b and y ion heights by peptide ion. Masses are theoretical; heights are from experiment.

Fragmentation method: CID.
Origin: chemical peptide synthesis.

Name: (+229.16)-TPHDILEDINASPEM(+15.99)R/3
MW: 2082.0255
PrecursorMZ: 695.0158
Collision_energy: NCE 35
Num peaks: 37
283.1684 1 b3++
322.1544 4 y2
331.2179 4 b1
340.6819 18 b4++
397.2239 18 b5++
428.2707 4 b2
451.1969 2 y3
453.7660 15 b6++
467.2266 1 y8++
518.2872 31 b7++
524.7401 3 y9++
548.2497 53 y4
565.3296 4 b3
575.8007 73 b8++
589.2614 1 y10++
632.3428 62 b9++
635.2817 50 y5
645.8033 4 y11++
680.3565 16 b4
706.3188 22 y6
724.8828 100 b11++
759.8589 30 y13++
768.3988 31 b12++
793.4406 7 b5
816.9252 1 b13++
820.3618 39 y7
828.3883 1 y14++
876.9147 2 y15++
881.4465 3 b14++
906.5247 5 b6
933.4459 7 y8
954.9642 6 b15++
1035.5673 1 b7
1048.4728 10 y9
1150.5941 2 b8
1177.5154 6 y10
1290.5995 3 y11

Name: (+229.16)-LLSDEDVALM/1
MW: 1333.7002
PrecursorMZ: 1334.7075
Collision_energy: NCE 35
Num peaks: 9
456.3383 4 b2
543.3704 3 b3
658.3973 22 b4
787.4399 9 b5
902.4669 74 b6
992.4605 2 y9
1001.5353 53 b7
1072.5724 100 b8
1185.6565 89 b9

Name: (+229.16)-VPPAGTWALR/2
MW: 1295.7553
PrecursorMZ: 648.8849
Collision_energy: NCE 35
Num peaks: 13
329.2386 36 b1
436.2429 2 y8++
484.7693 19 y9++
523.3442 1 b3
594.3813 2 b4
703.3886 1 y6
752.4504 2 b6
774.4257 1 y7
871.4785 4 y8
938.5297 1 b7
968.5312 100 y9
1009.5668 2 b8
1122.6509 3 b9

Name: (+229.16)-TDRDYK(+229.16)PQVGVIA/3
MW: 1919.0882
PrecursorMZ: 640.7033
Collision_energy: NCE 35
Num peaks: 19
203.1390 4 y2
301.6766 2 b3++
359.2289 15 y4
446.2448 11 b2
586.3559 4 y6
602.3459 6 b3
619.3507 28 b6++
667.8771 2 b7++
683.4086 6 y7
717.3729 6 b4
731.9064 19 b8++
737.9326 20 y11++
781.4406 15 b9++
795.4460 4 y12++
809.9513 72 b10++
859.4855 100 b11++
880.4362 2 b5
916.0275 2 b12++
1203.7299 4 y9